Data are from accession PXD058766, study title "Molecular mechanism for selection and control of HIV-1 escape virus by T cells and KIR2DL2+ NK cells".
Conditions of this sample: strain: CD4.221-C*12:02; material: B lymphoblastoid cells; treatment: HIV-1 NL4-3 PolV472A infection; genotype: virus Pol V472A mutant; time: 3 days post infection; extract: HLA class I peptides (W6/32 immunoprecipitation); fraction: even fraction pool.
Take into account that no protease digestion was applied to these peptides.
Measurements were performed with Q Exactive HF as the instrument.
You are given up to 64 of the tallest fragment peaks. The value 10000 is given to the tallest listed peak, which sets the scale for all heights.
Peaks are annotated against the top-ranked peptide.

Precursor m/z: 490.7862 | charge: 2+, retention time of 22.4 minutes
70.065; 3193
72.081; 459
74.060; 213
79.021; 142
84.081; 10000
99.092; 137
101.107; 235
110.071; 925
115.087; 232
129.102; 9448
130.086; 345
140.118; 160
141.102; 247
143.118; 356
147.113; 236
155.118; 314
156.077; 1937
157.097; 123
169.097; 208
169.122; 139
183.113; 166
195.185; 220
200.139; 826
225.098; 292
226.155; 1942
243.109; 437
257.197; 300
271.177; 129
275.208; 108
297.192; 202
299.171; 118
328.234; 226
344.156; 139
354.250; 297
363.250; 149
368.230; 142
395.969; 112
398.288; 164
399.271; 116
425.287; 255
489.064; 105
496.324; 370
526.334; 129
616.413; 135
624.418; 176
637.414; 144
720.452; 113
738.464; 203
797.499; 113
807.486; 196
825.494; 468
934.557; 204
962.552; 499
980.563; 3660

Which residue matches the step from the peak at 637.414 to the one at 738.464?
Gap 101.050: threonine (T), residue mass 101.048.

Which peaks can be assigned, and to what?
[(156.077, "y(1) +H"), (243.109, "y(2) +S"), (344.156, "y(3) +T"), (398.288, "b(3) +RIK"), (637.414, "b(6) +PAA"), (738.464, "b(7) +T"), (825.494, "b(8) +S"), (225.098, "y(2)-H2O"), (720.452, "b(7)-H2O"), (807.486, "b(8)-H2O"), (797.499, "a(8)"), (980.563, "precursor"), (70.065, "Imm-P"), (74.060, "Imm-T"), (84.081, "Imm-K-NH3"), (101.107, "Imm-K"), (110.071, "Imm-H")]

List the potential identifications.
RIKPAATSH
Posterior probability: 0.99
Other contenders: -